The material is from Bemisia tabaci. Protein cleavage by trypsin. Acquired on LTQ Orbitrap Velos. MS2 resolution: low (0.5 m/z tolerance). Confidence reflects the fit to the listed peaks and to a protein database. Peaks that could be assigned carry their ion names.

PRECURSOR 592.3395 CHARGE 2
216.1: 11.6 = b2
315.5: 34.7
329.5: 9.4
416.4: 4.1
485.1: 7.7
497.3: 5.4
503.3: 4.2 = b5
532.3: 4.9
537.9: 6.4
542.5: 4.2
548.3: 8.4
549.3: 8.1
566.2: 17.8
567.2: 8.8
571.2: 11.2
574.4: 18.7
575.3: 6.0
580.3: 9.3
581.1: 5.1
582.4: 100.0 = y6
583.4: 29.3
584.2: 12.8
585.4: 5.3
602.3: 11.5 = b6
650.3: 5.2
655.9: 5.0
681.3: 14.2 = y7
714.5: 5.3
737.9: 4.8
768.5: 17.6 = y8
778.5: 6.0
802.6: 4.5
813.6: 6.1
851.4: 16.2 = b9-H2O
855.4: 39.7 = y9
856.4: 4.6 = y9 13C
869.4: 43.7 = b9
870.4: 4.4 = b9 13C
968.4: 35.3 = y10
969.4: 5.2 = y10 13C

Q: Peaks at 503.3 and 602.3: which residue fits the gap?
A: Measured gap 99.0 versus residue mass 99.1: a match to valine (V).

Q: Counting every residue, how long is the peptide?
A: A total of 12 residues.

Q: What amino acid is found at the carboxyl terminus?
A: Lysine, written K.

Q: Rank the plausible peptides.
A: SQLSSVPGIPAK - firm

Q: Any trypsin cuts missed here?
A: No.

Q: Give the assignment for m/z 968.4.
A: m/z 968.4 is due to y10, that is, the last 10 residues (LSSVPGIPAK), charge 1+.

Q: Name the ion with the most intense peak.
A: For m/z 582.4, the assignment is y6: the last 6 residues (PGIPAK), charge 1+.

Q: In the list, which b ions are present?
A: b2, b5, b6 and b9.